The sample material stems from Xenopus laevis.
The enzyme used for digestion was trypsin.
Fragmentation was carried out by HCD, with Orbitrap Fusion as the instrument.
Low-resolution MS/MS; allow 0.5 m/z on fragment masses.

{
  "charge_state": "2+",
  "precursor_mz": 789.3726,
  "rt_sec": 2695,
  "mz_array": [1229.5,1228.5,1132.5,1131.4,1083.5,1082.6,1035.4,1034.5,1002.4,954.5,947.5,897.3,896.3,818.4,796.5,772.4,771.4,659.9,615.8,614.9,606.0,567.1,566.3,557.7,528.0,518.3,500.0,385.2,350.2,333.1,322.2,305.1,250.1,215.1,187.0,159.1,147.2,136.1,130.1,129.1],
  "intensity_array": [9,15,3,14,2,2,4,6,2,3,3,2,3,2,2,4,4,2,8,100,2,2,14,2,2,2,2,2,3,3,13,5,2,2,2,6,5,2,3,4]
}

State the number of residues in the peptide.
13 residues long.

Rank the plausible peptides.
1) WYPPSEATQQGWK - very high, 99%

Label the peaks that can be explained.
[(129.1, "y1-H2O"), (136.1, "immonium Y"), (147.2, "y1"), (322.2, "a2"), (350.2, "b2"), (518.3, "y4"), (566.3, "y10^2+"), (614.9, "y11^2+"), (818.4, "y7"), (947.5, "y8"), (1034.5, "y9"), (1035.4, "y9 13C"), (1131.4, "y10"), (1132.5, "y10 13C"), (1228.5, "y11 or b11-NH3")]

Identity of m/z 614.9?
Peak at m/z 614.9, assigned y11^2+: the last 11 residues (PPSEATQQGWK), charge 2+.

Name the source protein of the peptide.
RNA-binding protein with multiple splicing 2 (rbpms2, Q9YGP5), residues 179 to 191; the same sequence is also encoded elsewhere (other genes: 2).

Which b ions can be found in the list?
b2.